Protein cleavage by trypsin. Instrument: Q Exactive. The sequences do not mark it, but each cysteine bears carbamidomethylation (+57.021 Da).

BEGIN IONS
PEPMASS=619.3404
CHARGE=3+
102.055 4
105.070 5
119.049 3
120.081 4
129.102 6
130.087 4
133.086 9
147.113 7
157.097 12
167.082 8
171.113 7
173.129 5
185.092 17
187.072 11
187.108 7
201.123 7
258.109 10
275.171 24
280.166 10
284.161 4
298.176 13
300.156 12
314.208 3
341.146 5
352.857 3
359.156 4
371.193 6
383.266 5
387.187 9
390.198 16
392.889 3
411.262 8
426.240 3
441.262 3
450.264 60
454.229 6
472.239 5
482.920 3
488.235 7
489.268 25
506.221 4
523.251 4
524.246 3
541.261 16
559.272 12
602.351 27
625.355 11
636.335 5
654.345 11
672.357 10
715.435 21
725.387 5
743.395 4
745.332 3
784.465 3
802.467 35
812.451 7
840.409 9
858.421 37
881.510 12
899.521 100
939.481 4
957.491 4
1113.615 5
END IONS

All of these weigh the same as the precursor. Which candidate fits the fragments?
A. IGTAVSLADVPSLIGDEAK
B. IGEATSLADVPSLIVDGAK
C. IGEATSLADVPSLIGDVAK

Answer: B

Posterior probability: 0.99
Peak labels: {"y9": 899.521, "y9²⁺": 450.264, "b9": 858.421, "y8": 802.467, "y6": 602.351, "y5": 489.268, "y3": 275.171, "y7": 715.435, "int(PS)": 185.092, "y4": 390.198, "b6-H2O": 541.261, "int(PSL)": 298.176, "b6": 559.272, "int(PS-CO)": 157.097, "b3": 300.156, "y9-H2O": 881.510, "int(PSLIVD)": 625.355, "int(GE)": 187.072, "b7-H2O": 654.345, "int(PSL-H2O)": 280.166, "b7": 672.357, "int(GEA)": 258.109, "int(SLAD)": 387.187, "b9-H2O": 840.409, "int(PSLI)": 411.262, "int(PS-H2O)": 167.082, "y2-NH3": 201.123, "b2": 171.113, "y1": 147.113, "b5-H2O": 454.229, "b4": 371.193, "y1-H2O": 129.102, "b5": 472.239, "b8-H2O": 725.387, "y11": 1113.615, "b10": 957.491, "b10-H2O": 939.481, "y1-NH3": 130.087, "int(VPS)": 284.161, "imm. E": 102.055, "b8": 743.395, "int(GEAT)": 359.156, "int(SLI)": 314.208, "y9-H2O²⁺": 441.262}